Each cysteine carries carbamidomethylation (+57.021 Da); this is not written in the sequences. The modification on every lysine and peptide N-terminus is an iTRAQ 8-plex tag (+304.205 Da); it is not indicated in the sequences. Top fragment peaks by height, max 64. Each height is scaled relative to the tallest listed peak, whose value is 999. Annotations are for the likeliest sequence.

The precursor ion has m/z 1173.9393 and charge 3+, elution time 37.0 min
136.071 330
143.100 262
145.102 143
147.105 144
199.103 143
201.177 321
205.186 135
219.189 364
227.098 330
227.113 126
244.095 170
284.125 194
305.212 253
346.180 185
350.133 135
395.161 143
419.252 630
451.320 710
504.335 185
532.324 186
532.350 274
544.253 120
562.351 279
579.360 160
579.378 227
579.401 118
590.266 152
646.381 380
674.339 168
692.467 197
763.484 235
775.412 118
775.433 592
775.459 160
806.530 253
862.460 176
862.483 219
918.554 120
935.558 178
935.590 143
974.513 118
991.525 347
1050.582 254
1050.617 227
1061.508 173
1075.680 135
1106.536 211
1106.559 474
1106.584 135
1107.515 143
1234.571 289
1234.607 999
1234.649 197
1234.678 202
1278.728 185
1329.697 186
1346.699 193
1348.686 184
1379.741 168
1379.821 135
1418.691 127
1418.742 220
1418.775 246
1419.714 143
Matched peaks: y1 (451.32), b1 (419.25), b4 (775.43), b3 (646.38), b8 (1234.57), y2-NH3 (562.35), b2 (532.35), y6 (1050.58), intact tag (305.21), y2 (579.38), b7 (1106.54), y3 (692.47), int(EGP) (284.13), a2 (504.34), y5 (935.56), b5 (862.46), y9 (1379.74), b10 (1418.69)
Candidates:
1. NLNESEDQLAYEGPEFTDLDENLQK 0.99
Matched intensity: 35%; Bond coverage: 14 of 24; From protein: Mitochondrial glycoprotein family protein (Ahy_B04g072628, A0A444ZNM1); Taxon: Arachis hypogaea

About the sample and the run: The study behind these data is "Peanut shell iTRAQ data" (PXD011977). This sample is of Arachis hypogaea origin. Sample details: run type: fraction series; material: shell; extract: high-pH reversed-phase peptide fraction; itraq channels: mixed treatment conditions. The proteins had been digested by trypsin. MS instrument: TripleTOF 5600.